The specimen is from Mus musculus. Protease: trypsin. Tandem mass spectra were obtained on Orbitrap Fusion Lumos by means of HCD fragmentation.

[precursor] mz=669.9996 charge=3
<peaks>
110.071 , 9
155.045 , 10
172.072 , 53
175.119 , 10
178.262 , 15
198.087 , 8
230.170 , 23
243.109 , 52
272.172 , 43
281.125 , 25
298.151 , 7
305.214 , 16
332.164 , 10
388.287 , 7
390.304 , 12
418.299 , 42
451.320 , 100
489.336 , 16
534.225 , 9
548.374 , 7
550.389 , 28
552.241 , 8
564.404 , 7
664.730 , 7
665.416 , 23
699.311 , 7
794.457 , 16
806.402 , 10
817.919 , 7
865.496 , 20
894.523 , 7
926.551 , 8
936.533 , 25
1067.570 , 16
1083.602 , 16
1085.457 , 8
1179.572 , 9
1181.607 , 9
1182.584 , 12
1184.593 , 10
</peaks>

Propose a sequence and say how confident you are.
GNAMVEEGHFAAEDVK[+304.2071] - 99%

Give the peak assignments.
[(110.071, "immonium H"), (155.045, "b2-NH3+"), (172.072, "b2+"), (243.109, "b3+"), (305.214, "cleaved tag"), (451.320, "y1+"), (550.389, "y2+"), (665.416, "y3+"), (794.457, "y4+"), (817.919, "y12++"), (865.496, "y5+"), (936.533, "y6+"), (1083.602, "y7+")]

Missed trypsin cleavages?
No.